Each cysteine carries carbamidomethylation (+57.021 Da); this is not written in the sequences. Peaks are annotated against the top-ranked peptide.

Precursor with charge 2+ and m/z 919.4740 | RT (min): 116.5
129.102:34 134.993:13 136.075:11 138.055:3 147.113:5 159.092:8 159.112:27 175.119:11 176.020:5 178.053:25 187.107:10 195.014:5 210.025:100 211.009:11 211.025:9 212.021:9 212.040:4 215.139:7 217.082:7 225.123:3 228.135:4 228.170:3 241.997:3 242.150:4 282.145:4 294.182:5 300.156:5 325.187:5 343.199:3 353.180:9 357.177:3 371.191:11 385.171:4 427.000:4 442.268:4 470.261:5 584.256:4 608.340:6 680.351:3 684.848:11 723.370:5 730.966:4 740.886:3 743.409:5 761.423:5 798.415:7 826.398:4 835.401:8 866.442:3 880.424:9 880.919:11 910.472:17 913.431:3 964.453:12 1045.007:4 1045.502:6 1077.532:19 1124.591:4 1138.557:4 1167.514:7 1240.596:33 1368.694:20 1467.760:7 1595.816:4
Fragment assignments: y1 +R at 175.119; y7 at 835.401; y8 +E at 964.453; y9 +L at 1077.532; y10 +Y at 1240.596; y11 +K at 1368.694; y11++ at 684.848; y12 +V at 1467.760; y14 +GA at 1595.816; y14++ at 798.415; b3 +EIG at 300.156; b4 +A at 371.191; b5 +V at 470.261; b7 +KY at 761.423; b2-H2O at 225.123; b3-H2O at 282.145; b4-H2O at 353.180; b7-H2O at 743.409; a2 at 215.139; a4 at 343.199; a5 at 442.268; parent-H2O++ at 910.472; internal-GAV at 228.135; internal-IGA at 242.150; Y immonium at 136.075
What it could be:
1. EIGAVKYLECSALTQR | 99%
Formula: C79H132N22O26S; Monoisotopic mass: 1836.9404 Da; Precursor error: -3.8 ppm; Intensity explained: 38%; Bond coverage: 9 of 15; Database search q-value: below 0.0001; Precursor neutral mass: 1836.933 Da; Order not fixed by the main ion series: E1-I2, C10-Q15

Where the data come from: Organisms in this study: Homo sapiens and Mus musculus. Digestion enzyme: trypsin. The mass spectrometer was Q Exactive.